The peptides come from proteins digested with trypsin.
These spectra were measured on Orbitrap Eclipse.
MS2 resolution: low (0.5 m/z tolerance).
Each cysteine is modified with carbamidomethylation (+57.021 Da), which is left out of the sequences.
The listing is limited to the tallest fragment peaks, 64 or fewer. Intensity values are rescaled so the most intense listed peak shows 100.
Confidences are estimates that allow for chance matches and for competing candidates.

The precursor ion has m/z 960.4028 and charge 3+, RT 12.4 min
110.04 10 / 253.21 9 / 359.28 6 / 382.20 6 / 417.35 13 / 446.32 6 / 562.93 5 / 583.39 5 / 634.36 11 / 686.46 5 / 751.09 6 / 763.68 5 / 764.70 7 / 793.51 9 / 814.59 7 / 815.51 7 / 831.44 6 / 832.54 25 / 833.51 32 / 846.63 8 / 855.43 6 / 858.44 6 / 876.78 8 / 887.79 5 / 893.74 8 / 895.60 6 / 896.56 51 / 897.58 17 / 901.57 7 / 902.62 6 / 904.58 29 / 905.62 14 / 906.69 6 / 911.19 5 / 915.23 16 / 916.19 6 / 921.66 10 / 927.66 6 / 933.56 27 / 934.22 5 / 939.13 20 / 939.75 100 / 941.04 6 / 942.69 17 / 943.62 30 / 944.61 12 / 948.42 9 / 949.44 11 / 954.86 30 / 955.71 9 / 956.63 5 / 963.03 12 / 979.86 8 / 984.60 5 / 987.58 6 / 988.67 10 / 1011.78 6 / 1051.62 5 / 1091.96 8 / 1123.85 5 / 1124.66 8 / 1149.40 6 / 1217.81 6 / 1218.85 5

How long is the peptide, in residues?
Peptide length = 24 residues.

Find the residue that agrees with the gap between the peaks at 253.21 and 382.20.
The residue mass of glutamate (E) is 129.04, which matches the gap of 128.99.

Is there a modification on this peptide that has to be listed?
Yes. The peptide carries the following: oxidation on M16.

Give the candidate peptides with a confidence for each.
HDEHDSHHGTNNFYHM[Oxidation]PSHHSPSR
Probability: 0.99

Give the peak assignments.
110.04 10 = immonium H / 253.21 9 = b2 / 359.28 6 = y3 / 382.20 6 = b3 / 417.35 13 = ? / 446.32 6 = y4 / 562.93 5 = ? / 583.39 5 = y5 / 634.36 11 = b5 / 686.46 5 = ? / 751.09 6 = ? / 763.68 5 = ? / 764.70 7 = ? / 793.51 9 = ? / 814.59 7 = ? / 815.51 7 = ? / 831.44 6 = ? / 832.54 25 = ? / 833.51 32 = y21+++ / 846.63 8 = b14++ / 855.43 6 = ? / 858.44 6 = b7 / 876.78 8 = y22+++ / 887.79 5 = ? / 893.74 8 = ? / 895.60 6 = ? / 896.56 51 = b23-H2O+++ / 897.58 17 = ? / 901.57 7 = ? / 902.62 6 = ? / 904.58 29 = y8 / 905.62 14 = y8 isotope / 906.69 6 = ? / 911.19 5 = ? / 915.23 16 = ? / 916.19 6 = ? / 921.66 10 = ? / 927.66 6 = ? / 933.56 27 = ? / 934.22 5 = ? / 939.13 20 = ? / 939.75 100 = ? / 941.04 6 = ? / 942.69 17 = ? / 943.62 30 = ? / 944.61 12 = ? / 948.42 9 = ? / 949.44 11 = ? / 954.86 30 = parent-H2O+++ / 955.71 9 = ? / 956.63 5 = ? / 963.03 12 = ? / 979.86 8 = ? / 984.60 5 = ? / 987.58 6 = ? / 988.67 10 = b16++ / 1011.78 6 = y17++ / 1051.62 5 = y9 / 1091.96 8 = ? / 1123.85 5 = y19++ / 1124.66 8 = ? / 1149.40 6 = b19++ / 1217.81 6 = b20++ / 1218.85 5 = ?

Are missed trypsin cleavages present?
No missed cleavages.

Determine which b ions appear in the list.
b2, b3, b5, b7, b14, b16, b19 and b20.

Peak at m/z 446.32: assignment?
At m/z 446.32 the ion is y4, which denotes the last 4 residues (SPSR), charge 1+.